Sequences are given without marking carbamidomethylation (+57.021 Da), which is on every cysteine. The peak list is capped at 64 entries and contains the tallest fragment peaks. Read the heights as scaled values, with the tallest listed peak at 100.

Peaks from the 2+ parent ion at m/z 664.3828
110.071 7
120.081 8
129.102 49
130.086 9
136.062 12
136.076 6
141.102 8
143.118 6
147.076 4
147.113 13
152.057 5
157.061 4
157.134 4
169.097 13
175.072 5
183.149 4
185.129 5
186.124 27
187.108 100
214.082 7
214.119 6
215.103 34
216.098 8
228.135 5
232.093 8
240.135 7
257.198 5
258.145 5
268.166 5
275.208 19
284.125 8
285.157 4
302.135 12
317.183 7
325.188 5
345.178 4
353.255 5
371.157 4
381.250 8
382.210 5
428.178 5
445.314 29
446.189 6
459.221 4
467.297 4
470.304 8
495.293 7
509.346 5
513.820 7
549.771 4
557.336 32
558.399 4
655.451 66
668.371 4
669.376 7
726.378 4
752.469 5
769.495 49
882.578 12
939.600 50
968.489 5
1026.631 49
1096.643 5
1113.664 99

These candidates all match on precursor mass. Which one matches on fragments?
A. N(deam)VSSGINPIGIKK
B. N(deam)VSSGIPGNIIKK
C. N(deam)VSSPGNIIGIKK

A fits best.

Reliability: 99%
Matched peaks: y1 (147.113), y2 (275.208), y4 (445.314), y5 (558.399), y6 (655.451), y7 (769.495), y8 (882.578), y9 (939.600), y9^2 (470.304), y10 (1026.631), y10^2 (513.820), y11 (1113.664), y11^2 (557.336), b2 (215.103), b3 (302.135), b5 (446.189), y1-H2O (129.102), y1-NH3 (130.086), y2-H2O (257.198), y7-NH3 (752.469), y11-NH3 (1096.643), b3-H2O (284.125), b4-H2O (371.157), b5-H2O (428.178), a2 (187.108), internal SS-CO (147.076), internal SS-H2O (157.061), internal SS (175.072), internal SSG-H2O (214.082), internal IN (228.135), internal SSG (232.093), internal SGI-H2O (240.135), internal SGI (258.145), internal PIG (268.166), internal GIN (285.157), internal INP (325.188), internal SSGI (345.178), internal PIGI (381.250), internal GINP (382.210), internal PIGIK (509.346)